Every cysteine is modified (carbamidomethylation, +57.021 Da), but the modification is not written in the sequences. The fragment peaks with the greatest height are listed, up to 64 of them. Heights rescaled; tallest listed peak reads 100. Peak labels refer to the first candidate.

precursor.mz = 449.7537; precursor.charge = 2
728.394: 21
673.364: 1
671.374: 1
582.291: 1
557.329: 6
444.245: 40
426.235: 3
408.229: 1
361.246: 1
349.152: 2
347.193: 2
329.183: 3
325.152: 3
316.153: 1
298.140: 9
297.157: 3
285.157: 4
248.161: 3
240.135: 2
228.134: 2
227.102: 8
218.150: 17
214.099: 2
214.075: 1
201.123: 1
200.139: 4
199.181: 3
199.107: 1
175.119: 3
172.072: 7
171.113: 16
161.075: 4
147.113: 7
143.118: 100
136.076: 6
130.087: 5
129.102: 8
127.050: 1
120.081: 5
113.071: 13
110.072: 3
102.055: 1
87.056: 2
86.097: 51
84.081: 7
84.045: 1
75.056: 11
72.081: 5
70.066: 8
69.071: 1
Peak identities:
147.11: y1 +K
218.15: y2 +A
347.19: y3 +E
444.25: y4 +P
557.33: y5 +L
671.37: y6 +N
728.39: y7 +G
171.11: b2 +GI
228.13: b3 +G
129.10: y1-H2O
130.09: y1-NH3
201.12: y2-NH3
329.18: y3-H2O
426.24: y4-H2O
325.15: b4-NH3
143.12: a2
200.14: a3
172.07: int GN
199.11: int PE-CO
227.10: int PE
285.16: int IGN
298.14: int PEA
70.07: imm. P
84.05: imm. E-H2O
84.08: imm. K-NH3
86.10: imm. L/I
87.06: imm. N
102.06: imm. E
Ranked matches:
1. GIGNLPEAK: firm
Modifications: none
Chemical formula: C39H67N11O13
Share of listed intensity explained: 82%
Cleavages seen: 7 of 8
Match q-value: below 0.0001
Protein match: Uncharacterized protein (DPMN_030702, A0A9D4RIJ4)
Location: 17-25
Neutral mass: 897.493 Da
Order not fixed by the main ion series: G1-I2

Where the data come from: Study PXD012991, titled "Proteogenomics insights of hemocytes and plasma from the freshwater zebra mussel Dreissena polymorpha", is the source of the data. The sample originates from Dreissena polymorpha. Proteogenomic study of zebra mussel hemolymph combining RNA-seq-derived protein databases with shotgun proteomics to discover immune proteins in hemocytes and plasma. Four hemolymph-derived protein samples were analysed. The sample was digested using trypsin. Mass spectrometer: Q Exactive.